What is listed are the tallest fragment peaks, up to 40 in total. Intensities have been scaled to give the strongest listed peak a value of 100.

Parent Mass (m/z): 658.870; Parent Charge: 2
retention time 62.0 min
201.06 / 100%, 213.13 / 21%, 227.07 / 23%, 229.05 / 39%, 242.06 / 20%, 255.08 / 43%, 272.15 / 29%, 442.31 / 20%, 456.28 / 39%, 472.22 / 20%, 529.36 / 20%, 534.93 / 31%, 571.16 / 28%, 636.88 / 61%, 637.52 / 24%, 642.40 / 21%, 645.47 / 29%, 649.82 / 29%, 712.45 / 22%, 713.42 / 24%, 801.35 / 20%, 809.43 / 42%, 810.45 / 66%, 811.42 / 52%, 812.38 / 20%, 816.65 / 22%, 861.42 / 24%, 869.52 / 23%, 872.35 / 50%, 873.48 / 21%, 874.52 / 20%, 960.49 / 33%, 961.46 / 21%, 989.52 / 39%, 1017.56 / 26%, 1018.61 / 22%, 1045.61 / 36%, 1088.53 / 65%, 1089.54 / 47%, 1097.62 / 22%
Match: TVRDFLEALPR
ID confidence: 0.95
Next best: none
Elemental formula: C59H97N17O17
Share of listed intensity explained: 30%
Cleavages seen: 5 of 10
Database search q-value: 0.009
Neutral mass: 1315.725 Da
Order not fixed by the main ion series: T1-V2, F5-E7, A8-L9, P10-R11
Interpreted peaks:
201.06 / 100% b2, 213.13 / 21% none, 227.07 / 23% none, 229.05 / 39% none, 242.06 / 20% none, 255.08 / 43% y2-NH3, 272.15 / 29% y2, 442.31 / 20% none, 456.28 / 39% y4, 472.22 / 20% b4, 529.36 / 20% none, 534.93 / 31% none, 571.16 / 28% none, 636.88 / 61% none, 637.52 / 24% none, 642.40 / 21% none, 645.47 / 29% none, 649.82 / 29% parent-H2O++, 712.45 / 22% none, 713.42 / 24% none, 801.35 / 20% none, 809.43 / 42% none, 810.45 / 66% none, 811.42 / 52% none, 812.38 / 20% none, 816.65 / 22% none, 861.42 / 24% b7, 869.52 / 23% none, 872.35 / 50% none, 873.48 / 21% none, 874.52 / 20% none, 960.49 / 33% y8, 961.46 / 21% y8 isotope, 989.52 / 39% none, 1017.56 / 26% a9, 1018.61 / 22% none, 1045.61 / 36% b9, 1088.53 / 65% none, 1089.54 / 47% none, 1097.62 / 22% none

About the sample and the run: The sample was taken from Arabidopsis thaliana. The protease used was trypsin. The spectra come from Orbitrap Fusion, and fragmentation was by HCD. Expect fragment mass errors of up to 0.5 m/z.